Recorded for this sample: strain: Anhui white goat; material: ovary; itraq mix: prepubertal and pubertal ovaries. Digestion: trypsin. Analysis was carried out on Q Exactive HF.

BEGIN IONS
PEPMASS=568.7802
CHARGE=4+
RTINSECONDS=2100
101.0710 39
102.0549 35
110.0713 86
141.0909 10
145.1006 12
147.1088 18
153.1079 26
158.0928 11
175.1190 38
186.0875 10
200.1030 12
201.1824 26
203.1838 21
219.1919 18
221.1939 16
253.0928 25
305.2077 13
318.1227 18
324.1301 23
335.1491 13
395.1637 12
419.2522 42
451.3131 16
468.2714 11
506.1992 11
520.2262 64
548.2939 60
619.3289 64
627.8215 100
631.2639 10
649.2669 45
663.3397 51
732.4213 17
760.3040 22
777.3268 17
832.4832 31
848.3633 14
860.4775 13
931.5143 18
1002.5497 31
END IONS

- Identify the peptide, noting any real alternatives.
    (itraq8)-NEAIQAAHDAVAQEGQC(cam)R (0.99)

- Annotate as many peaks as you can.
  101.0710,imm Q
102.0549,imm E
110.0713,imm H
158.0928,y1-NH3
175.1190,y1
186.0875,int(GQ)
200.1030,int(QA)
253.0928,int(HD)
318.1227,y2-NH3
324.1301,int(AHD)
335.1491,y2
395.1637,int(AAHD)
419.2522,b1
520.2262,y4
548.2939,b2
619.3289,b3
627.8215,b9^2
631.2639,y5-H2O
649.2669,y5
663.3397,b10^2
732.4213,b4
760.3040,y6-NH3
777.3268,y6
832.4832,a5
848.3633,y7
860.4775,b5
931.5143,b6
1002.5497,b7